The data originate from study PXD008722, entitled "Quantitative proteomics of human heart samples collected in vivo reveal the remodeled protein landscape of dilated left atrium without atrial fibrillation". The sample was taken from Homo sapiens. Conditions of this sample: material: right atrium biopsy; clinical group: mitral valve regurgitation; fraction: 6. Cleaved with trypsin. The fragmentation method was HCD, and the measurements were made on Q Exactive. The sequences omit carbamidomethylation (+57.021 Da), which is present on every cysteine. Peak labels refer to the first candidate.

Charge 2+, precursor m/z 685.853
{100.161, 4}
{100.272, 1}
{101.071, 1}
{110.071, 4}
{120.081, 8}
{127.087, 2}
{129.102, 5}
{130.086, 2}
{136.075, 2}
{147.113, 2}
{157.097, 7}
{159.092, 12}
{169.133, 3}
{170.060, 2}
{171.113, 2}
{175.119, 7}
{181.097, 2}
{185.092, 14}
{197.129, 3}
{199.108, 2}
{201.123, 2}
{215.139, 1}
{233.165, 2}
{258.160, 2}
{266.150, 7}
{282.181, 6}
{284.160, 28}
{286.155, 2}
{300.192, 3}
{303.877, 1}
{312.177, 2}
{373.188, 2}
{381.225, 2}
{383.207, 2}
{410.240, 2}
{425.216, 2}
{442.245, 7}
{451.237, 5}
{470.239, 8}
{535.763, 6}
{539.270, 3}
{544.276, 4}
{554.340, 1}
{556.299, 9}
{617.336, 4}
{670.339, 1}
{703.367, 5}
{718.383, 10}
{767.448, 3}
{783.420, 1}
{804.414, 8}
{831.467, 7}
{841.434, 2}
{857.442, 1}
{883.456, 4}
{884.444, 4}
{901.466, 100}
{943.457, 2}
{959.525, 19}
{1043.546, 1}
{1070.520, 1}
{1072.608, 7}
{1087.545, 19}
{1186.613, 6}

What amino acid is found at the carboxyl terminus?
Arginine, i.e. R.

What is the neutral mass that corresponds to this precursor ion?
Multiplying (m/z − 1.00728) by 2 gives a neutral mass of 1369.691 Da.

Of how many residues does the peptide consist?
The peptide is 11 residues long.

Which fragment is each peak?
y1 = 175.119, y2 = 312.177, y4 = 556.299, y5 = 703.367, y6 = 804.414, y7 = 901.466, y7++ = 451.237, y8 = 1087.545, y8++ = 544.276, y9 = 1186.613, b2 = 185.092, b3 = 284.160, b4 = 470.239, y4-NH3 = 539.270, y7-H2O = 883.456, y7-NH3 = 884.444, y8-NH3 = 1070.520, y8-NH3++ = 535.763, b3-H2O = 266.150, a2 = 157.097, a4 = 442.245, int. PV-CO = 169.133, int. PT-CO = 171.113, int. PT-H2O = 181.097, int. PV = 197.129, int. PT = 199.108, int. VW-CO = 258.160, int. VW = 286.155, int. PVW = 383.207, immonium H = 110.071, immonium F = 120.081, immonium W = 159.092

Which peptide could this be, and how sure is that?
1. SPVWPTFPFHR, near certain
Likely also present: LSVLGAITSVQQR, 2+, precursor 686.40. Ions: b2 = 201.123, b3 = 300.192, y5 = 617.336, y6 = 718.383, y7 = 831.467, y9 = 959.525, y10 = 1072.608